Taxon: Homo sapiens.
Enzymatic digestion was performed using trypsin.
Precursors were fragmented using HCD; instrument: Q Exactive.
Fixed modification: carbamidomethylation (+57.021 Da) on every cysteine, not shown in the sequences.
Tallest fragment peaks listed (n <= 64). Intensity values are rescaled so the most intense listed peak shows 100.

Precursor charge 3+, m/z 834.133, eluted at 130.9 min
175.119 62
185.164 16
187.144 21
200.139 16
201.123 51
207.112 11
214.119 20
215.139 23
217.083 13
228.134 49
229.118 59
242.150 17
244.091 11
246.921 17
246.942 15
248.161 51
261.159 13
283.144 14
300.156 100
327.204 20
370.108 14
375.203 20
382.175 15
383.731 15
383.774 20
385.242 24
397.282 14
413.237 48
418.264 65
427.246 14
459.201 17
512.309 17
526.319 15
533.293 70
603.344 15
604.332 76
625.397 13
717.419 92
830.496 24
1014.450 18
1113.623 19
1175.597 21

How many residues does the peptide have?
The peptide has 24 residues.

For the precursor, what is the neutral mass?
2499.377 Da, which is the difference m/z − 1.00728 multiplied by 3.

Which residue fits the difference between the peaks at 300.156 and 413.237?
The residue matching the gap of 113.081 is leucine or isoleucine (L/I), residue mass 113.084.

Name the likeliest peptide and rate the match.
VEAILVNIFGGIVNCAIIAN[+0.9840]GITK
Est. probability: 0.99

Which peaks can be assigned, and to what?
187.144 = int IT-28 | 200.139 = int NI-28 | 201.123 = a2 | 214.119 = int VN | 215.139 = int IT | 228.134 = int NI | 229.118 = b2 | 244.091 = int AN[+0.9840]G | 248.161 = y2 | 261.159 = int IF | 300.156 = b3 | 327.204 = int LVN | 375.203 = int NIF | 385.242 = a4 | 397.282 = int AILV | 413.237 = b4 | 418.264 = y4 | 459.201 = int NCAI | 526.319 = b5 | 533.293 = y5 | 604.332 = y6 | 625.397 = b6 | 717.419 = y7 | 830.496 = y8 | 1113.623 = b11 | 1175.597 = y11

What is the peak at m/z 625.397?
The m/z 625.397 peak is b6, meaning the first 6 residues (VEAILV), charge 1+.

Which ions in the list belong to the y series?
y2, y4, y5, y6, y7, y8 and y11.

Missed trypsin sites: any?
None.